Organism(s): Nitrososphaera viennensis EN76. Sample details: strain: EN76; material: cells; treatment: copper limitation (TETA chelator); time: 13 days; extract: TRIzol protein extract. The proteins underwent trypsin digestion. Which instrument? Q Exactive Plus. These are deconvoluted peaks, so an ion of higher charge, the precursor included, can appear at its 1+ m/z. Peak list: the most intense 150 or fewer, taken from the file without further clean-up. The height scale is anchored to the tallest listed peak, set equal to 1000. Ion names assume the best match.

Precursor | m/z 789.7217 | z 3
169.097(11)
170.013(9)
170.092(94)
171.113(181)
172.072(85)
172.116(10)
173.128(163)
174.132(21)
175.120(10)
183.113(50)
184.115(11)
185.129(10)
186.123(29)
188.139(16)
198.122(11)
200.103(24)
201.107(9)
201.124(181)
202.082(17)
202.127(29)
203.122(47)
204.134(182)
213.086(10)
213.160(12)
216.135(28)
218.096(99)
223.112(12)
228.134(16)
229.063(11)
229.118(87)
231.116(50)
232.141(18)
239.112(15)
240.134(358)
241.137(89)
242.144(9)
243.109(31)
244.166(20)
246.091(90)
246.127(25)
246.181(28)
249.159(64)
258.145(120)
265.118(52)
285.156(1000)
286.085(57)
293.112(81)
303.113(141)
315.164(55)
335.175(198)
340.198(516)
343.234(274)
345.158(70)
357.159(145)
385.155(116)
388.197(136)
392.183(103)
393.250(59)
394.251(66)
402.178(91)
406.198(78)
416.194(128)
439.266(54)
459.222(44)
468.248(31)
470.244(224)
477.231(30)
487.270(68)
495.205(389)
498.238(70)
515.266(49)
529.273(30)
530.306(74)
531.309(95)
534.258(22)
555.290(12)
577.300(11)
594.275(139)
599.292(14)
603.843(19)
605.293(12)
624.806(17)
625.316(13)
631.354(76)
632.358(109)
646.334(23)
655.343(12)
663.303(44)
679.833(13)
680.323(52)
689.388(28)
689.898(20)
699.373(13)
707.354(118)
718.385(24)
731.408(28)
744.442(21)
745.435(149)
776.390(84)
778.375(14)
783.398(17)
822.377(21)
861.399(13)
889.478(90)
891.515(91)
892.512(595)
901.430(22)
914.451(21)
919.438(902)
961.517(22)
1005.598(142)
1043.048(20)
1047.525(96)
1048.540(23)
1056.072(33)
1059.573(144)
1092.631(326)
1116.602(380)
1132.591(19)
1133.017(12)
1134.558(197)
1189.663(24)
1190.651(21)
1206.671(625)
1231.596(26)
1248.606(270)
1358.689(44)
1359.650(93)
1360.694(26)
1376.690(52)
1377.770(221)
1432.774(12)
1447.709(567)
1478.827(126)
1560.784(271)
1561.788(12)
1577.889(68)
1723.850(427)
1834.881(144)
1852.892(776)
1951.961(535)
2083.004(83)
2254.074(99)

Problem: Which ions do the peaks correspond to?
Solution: b2 at 171.113; int(GN) at 172.072; b2 isotope at 172.116; int(LA) at 185.129; y2-H2O at 186.123; int(SK-CO) at 188.139; int(SK-H2O) at 198.122; int(AQ) at 200.103; int(VE-CO) at 201.124; int(NS) at 202.082; int(VE-CO) isotope at 202.127; int(MV-CO) at 203.122; y2 at 204.134; int(PD) at 213.086; int(IV) at 213.160; int(SK) at 216.135; int(NM-CO) at 218.096; int(VE) at 229.118; int(MV) at 231.116; int(QN) at 243.109; int(NM) at 246.091; int(EY-CO) at 265.118; b3 at 285.156; int(EY) at 293.112; int(GNM) at 303.113; y3 at 335.175; int(NMV) at 345.158; int(VEY) at 392.183; int(GNMV) at 402.178; int(EYL) at 406.198; b4 at 416.194; int(EYLA) at 477.231; a5 at 487.270; y4 at 495.205; b5-NH3 at 498.238; b5 at 515.266; y5 at 594.275; y11++ at 624.806; y12-H2O++ at 679.833; y12-NH3++ at 680.323; y6 at 707.354; y7 at 822.377; y8-H2O at 901.430; y8 at 919.438; y9 at 1047.525; y10 at 1134.558; y11 at 1248.606; y12-NH3 at 1359.650; y13 at 1447.709; y14 at 1560.784; y14 isotope at 1561.788; y15 at 1723.850; y16-H2O at 1834.881; y16 at 1852.892; y17 at 1951.961; y18 at 2083.004; y20 at 2254.074

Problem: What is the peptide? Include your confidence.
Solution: LGNMVEYLAQNSKPDIVC(cam)MGK [firm, 99%]

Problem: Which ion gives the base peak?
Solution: m/z 285.156 is b3: the first 3 residues (LGN), charge 1+.

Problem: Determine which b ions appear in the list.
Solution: b2, b3, b4 and b5.